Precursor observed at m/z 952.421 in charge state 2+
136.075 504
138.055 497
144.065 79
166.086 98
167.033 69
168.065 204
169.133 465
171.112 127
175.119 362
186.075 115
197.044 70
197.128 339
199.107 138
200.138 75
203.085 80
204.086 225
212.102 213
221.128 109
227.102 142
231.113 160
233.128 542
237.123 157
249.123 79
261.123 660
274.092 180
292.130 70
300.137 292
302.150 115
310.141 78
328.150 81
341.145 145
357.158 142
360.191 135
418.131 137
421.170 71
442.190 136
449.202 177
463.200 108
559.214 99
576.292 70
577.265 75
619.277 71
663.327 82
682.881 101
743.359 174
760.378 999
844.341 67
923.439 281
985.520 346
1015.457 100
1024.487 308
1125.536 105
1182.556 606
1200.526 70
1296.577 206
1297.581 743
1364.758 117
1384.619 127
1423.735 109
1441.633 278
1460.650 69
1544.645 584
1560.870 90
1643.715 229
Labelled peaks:
m/z 136.08: Imm-Y
m/z 169.13: PV-CO internal
m/z 175.12: y1
m/z 197.13: PV internal
m/z 203.09: VC internal
m/z 233.13: a2
m/z 261.12: b2
m/z 300.14: PVC internal
m/z 357.16: PVCG internal
m/z 360.19: b3
m/z 449.20: TYPS internal
m/z 463.20: b4
m/z 559.21: PVCGSD internal
m/z 576.29: y5
m/z 663.33: y6
m/z 760.38: y7
m/z 923.44: y8
m/z 1024.49: y9
m/z 1125.54: y10
m/z 1182.56: y11
m/z 1297.58: y12
m/z 1384.62: y13
m/z 1441.63: y14
m/z 1544.65: y15
m/z 1643.72: y16
Rank 1: YPVCGSDGTTYPSGCQLR
Probability correct: 0.99
Chemical formula: C80H122N22O28S2
Calculated monoisotopic mass: 1902.8240 Da
Explained intensity: 62%
Cleavages seen: 13 of 17
Species: Homo sapiens
Stretches of unproven order: Y1-P2, G14-L17

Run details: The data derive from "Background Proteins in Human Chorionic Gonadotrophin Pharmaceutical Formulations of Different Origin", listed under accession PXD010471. The biological material was derived from Homo sapiens. For digestion, trypsin was used. Instrument: Q Exactive, HCD.